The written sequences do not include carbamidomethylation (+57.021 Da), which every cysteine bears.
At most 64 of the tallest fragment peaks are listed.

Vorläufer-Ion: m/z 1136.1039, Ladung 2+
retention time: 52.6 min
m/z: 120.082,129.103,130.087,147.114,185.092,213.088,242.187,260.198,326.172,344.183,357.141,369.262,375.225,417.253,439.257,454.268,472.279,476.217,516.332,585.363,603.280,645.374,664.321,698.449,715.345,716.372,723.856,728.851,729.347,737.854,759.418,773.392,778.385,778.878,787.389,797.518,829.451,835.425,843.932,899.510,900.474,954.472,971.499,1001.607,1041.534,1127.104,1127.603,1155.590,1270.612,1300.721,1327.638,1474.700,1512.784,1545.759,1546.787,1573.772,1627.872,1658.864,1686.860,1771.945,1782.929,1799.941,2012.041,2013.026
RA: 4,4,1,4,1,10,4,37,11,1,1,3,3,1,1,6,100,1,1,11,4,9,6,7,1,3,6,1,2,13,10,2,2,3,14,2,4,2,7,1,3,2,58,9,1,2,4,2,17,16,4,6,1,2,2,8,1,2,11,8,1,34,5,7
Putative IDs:
1. RIVFENPDPSDGFVLIPDLK [very strong]
Mods: none | Monoisotopic mass: 2270.1947 Da | Precursor mass error: -0.6 ppm | Source protein: m7GpppX diphosphatase (DCPS, Q96C86) | Position in protein: 188-207 | Protein's organism: Homo sapiens | Order taken from the database: R1-V3, P7-D8, P9-S10
Interpreted peaks: y1 +K = 147.114 | y2 +L = 260.198 | y3 +D = 375.225 | y4 +P = 472.279 | y5 +I = 585.363 | y6 +L = 698.449 | y7 +V = 797.518 | y9 +GF = 1001.607 | y12 +PSD = 1300.721 | b3 +RIV = 369.262 | b4 +F = 516.332 | b5 +E = 645.374 | b6 +N = 759.418 | b8 +PD = 971.499 | b10 +PS = 1155.590 | b11 +D = 1270.612 | b12 +G = 1327.638 | b12++ = 664.321 | b13 +F = 1474.700 | b13++ = 737.854 | b14 +V = 1573.772 | b14++ = 787.389 | b15 +L = 1686.860 | b15++ = 843.932 | b16 +I = 1799.941 | b16++ = 900.474 | y1-H2O = 129.103 | y1-NH3 = 130.087 | y2-H2O = 242.187 | y4-H2O = 454.268 | b8-NH3 = 954.472 | b13-H2O++ = 728.851 | b13-NH3++ = 729.347 | b14-H2O++ = 778.385 | b14-NH3++ = 778.878 | b15-NH3++ = 835.425 | b16-NH3 = 1782.929 | a15 = 1658.864 | a16 = 1771.945 | p-H2O++ = 1127.104 | p-NH3++ = 1127.603 | internal PS = 185.092 | internal PD = 213.088 | internal IPD = 326.172 | internal PSDG = 357.141 | internal GFVL = 417.253 | internal LIPD = 439.257 | internal PSDGFV = 603.280 | imm(F) = 120.082

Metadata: Sample species: Homo sapiens. Method used for fragmentation: HCD.